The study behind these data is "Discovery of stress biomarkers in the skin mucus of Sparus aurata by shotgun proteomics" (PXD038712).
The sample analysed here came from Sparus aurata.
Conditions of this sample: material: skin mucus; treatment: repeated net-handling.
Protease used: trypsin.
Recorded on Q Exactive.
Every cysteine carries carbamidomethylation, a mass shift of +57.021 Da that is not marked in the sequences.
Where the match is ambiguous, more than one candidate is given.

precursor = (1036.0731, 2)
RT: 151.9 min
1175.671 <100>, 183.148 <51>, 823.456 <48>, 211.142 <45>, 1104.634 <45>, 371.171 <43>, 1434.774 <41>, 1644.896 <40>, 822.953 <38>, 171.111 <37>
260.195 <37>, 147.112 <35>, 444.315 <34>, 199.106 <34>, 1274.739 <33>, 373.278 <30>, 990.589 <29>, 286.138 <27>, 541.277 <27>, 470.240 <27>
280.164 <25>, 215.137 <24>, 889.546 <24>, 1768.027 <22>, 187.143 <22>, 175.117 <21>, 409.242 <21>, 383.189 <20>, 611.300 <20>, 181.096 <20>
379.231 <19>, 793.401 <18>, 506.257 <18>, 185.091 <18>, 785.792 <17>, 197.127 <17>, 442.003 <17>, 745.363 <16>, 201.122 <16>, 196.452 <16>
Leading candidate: [Acetyl]-VSPTPLCVANTNFALALLK
How sure: fairly high
Modified residues: acetylation on the N-terminus
Molecular formula: C94H155N23O27S
Calculated mass: 2070.1183 Da
Bonds covered: 11 of 18
Source protein: Leukocyte elastase inhibitor (LOC115569725, A0A671Z2S9)
Protein positions: 2-20
Taxon: Sparus aurata
Order not fixed by the main ion series: V1-T4, P5-L6, N12-L15
Matched peaks: y1 (147.112); y2 (260.195); y3 (373.278); y4 (444.315); y8 (889.546); y9 (990.589); y10 (1104.634); y11 (1175.671); y12 (1274.739); y13 (1434.774); y15 (1644.896); y15(2+) (822.953); b5-18 (506.257); a2 (201.122); int(VA) (171.111); int(PT-18) (181.096); int(PL-28) (183.148); int(SP) (185.091); int(PT) (199.106); int(PL) (211.142); int(SPT) (286.138); int(PLC) (371.171); int(SPTP) (383.189); int(PTPL) (409.242); int(PLCV) (470.240); int(PLCVA) (541.277); y15(2+) 13C (823.456)